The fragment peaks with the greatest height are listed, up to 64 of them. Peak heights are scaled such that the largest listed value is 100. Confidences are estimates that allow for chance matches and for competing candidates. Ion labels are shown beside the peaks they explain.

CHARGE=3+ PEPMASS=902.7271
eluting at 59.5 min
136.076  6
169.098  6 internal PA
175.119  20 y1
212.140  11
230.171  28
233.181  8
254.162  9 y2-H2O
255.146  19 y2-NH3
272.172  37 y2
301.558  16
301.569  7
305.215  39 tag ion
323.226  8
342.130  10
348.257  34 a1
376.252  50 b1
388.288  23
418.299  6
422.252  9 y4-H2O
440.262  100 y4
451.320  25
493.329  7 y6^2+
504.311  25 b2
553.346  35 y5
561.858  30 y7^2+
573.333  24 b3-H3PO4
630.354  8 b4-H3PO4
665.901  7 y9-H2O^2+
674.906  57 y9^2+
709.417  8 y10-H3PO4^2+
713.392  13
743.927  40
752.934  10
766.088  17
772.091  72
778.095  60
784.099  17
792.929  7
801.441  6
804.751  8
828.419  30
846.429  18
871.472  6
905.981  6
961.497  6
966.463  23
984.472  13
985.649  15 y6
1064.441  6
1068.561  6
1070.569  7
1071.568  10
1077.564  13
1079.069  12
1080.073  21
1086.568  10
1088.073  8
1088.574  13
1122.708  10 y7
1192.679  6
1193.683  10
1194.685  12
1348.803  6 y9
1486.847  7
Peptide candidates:
  (tmtpro)-AQS(ph)GT(ph)DS(ph)S(ph)PEHK(tmtpro)IPAPR (0.98)
PTMs: a TMTpro tag on the N-terminus, phosphorylation on S3, phosphorylation on T5, phosphorylation on S7, phosphorylation on S8 and a TMTpro tag on K12 | Molecular formula: C90[13C]14H174N26[15N]4O45P4 | Matched intensity: 46% | Source protein: Serine/arginine repetitive matrix protein 2 (Srrm2, Q8BTI8) | Species: Mus musculus | Measured neutral mass: 2705.159 Da

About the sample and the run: Sample: Mus musculus. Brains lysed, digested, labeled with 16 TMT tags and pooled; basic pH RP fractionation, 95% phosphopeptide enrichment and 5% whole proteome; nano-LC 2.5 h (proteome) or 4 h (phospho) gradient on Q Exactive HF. Recorded for this sample: material: brain. The proteins had been digested by trypsin. The spectra come from Q Exactive HF, and fragmentation was by HCD.